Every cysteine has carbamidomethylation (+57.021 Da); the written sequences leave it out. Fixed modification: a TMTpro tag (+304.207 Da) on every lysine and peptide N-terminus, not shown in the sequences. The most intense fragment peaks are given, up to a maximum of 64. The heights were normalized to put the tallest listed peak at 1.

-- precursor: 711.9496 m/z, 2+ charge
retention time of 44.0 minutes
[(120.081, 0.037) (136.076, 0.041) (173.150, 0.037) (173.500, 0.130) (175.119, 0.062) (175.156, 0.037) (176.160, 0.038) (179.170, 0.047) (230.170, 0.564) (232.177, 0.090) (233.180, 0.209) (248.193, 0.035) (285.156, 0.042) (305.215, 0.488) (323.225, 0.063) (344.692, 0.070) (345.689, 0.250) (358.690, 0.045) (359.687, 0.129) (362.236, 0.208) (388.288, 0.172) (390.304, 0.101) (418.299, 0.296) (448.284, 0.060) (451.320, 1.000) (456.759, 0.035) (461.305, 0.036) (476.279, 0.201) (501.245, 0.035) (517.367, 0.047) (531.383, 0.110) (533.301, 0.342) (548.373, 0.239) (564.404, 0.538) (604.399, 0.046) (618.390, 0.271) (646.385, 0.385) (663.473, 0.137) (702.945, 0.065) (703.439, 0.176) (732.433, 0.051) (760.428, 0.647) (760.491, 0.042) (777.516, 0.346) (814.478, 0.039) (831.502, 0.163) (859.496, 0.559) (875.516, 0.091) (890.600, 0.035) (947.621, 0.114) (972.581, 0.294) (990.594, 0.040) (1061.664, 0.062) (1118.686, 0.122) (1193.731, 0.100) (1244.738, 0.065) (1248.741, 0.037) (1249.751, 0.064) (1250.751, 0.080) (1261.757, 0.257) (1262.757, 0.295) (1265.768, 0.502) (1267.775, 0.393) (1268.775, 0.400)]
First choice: GNGINVLK (likely); GNGINVIK (long shot)
I/L variants: identical fragment masses.
Annotation (best match):
int. NGI	285.16
cleaved tag	305.22
b1	362.24
a2	448.28
y1	451.32
b2	476.28
b3	533.30
y2	564.40
a4	618.39
b4	646.39
y3	663.47
prec-H2O(2+)	702.95
prec-NH3(2+)	703.44
a5	732.43
b5	760.43
y4-NH3	760.49
y4	777.52
a6	831.50
b6	859.50
y5	890.60
y6	947.62
b7	972.58
y7	1061.66

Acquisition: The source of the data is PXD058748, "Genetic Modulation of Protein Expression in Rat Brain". Sample origin: Rattus norvegicus. Conditions of this sample: material: whole brain. Proteins were digested with trypsin. Peptides were fragmented with HCD and the spectra were recorded on Orbitrap Fusion.